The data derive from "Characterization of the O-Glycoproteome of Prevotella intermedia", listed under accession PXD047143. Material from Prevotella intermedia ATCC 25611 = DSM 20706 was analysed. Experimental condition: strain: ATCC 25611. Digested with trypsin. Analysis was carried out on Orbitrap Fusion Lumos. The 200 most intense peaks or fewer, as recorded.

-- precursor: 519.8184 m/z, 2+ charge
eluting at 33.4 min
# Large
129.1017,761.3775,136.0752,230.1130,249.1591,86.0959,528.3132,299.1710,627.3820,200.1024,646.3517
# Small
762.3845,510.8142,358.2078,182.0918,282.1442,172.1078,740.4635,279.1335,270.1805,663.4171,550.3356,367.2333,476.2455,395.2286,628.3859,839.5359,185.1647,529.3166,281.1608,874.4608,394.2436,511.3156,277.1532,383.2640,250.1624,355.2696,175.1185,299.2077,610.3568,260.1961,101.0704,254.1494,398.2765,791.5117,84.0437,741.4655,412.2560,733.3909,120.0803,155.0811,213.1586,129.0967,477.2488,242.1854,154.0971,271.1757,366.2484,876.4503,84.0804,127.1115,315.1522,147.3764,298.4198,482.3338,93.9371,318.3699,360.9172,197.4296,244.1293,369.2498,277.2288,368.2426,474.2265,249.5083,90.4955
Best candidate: QAVIVGLKPN (prob. 0.99)
Precursor error: -1.0 ppm; Explained intensity: 51%; Cleavages seen: 6 of 9; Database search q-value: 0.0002; Measured neutral mass: 1037.622 Da
Peak annotations:
* 84.0437 = imm(Q-NH3)
* 84.0804 = imm(K-NH3)
* 86.0959 = imm(L/I)
* 101.0704 = a1
* 172.1078 = a2
* 182.0918 = b2-H2O
* 185.1647 = internal-VI-CO
* 200.1024 = b2
* 213.1586 = internal-VI
* 230.1130 = y2
* 242.1854 = internal-LK
* 270.1805 = internal-IVG
* 271.1757 = a3
* 281.1608 = b3-H2O
* 282.1442 = b3-NH3
* 299.1710 = b3
* 299.2077 = internal-GLK
* 358.2078 = y3
* 369.2498 = internal-VIVG
* 383.2640 = internal-AVIV
* 394.2436 = b4-H2O
* 395.2286 = b4-NH3
* 398.2765 = internal-VGLK
* 412.2560 = b4
* 510.8142 = p-H2O++
* 511.3156 = p-H2O++ isotope
* 528.3132 = y5
* 529.3166 = y5 isotope
* 550.3356 = b6-H2O
* 610.3568 = y6-NH3
* 627.3820 = y6
* 628.3859 = y6 isotope
* 663.4171 = b7-H2O
* 740.4635 = y7
* 741.4655 = y7 isotope
* 791.5117 = b8-H2O
* 839.5359 = y8